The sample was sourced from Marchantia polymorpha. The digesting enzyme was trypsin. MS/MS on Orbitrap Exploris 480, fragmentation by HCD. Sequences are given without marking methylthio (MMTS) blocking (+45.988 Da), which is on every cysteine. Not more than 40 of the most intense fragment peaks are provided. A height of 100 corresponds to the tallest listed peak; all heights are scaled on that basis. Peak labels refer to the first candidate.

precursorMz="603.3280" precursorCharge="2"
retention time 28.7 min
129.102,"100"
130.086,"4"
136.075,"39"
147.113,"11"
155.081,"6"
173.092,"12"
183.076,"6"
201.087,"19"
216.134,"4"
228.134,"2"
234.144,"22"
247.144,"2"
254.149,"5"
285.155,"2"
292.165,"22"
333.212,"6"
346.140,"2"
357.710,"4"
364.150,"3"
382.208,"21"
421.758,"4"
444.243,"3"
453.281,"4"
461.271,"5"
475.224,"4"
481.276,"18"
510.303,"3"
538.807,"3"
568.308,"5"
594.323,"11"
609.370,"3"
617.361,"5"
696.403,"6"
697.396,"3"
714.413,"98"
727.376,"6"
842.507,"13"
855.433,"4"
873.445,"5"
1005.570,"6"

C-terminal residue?
Residue: lysine (K).

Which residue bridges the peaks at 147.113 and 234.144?
Difference 87.031, in line with serine (S) (residue mass 87.032).

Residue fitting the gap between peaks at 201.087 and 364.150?
The separation is 163.063, consistent with tyrosine (Y) at residue mass 163.063.

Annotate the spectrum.
147.113 [y(1) +K] | 234.144 [y(2) +S] | 333.212 [y(3) +V] | 461.271 [y(4) +Q] | 617.361 [y(6) +GV] | 714.413 [y(7) +P] | 357.710 [y(7)++] | 842.507 [y(8) +K] | 421.758 [y(8)++] | 1005.570 [y(9) +Y] | 538.807 [y(10)++ +A] | 201.087 [b(2) +EA] | 364.150 [b(3) +Y] | 873.445 [b(8)] | 129.102 [y(1)-H2O] | 130.086 [y(1)-NH3] | 216.134 [y(2)-H2O] | 444.243 [y(4)-NH3] | 696.403 [y(7)-H2O] | 183.076 [b(2)-H2O] | 346.140 [b(3)-H2O] | 727.376 [b(7)-H2O] | 855.433 [b(8)-H2O] | 173.092 [a(2)] | 594.323 [precursor-H2O++] | 155.081 [internal-PG] | 228.134 [internal-VQ] | 254.149 [internal-PGV] | 285.155 [internal-GVQ] | 292.165 [internal-YK] | 382.208 [internal-PGVQ] | 481.276 [internal-PGVQV] | 568.308 [internal-PGVQVS] | 136.075 [immonium Y]

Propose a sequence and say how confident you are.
{"EAYKPGVQVSK": 0.99}

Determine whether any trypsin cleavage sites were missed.
None were missed.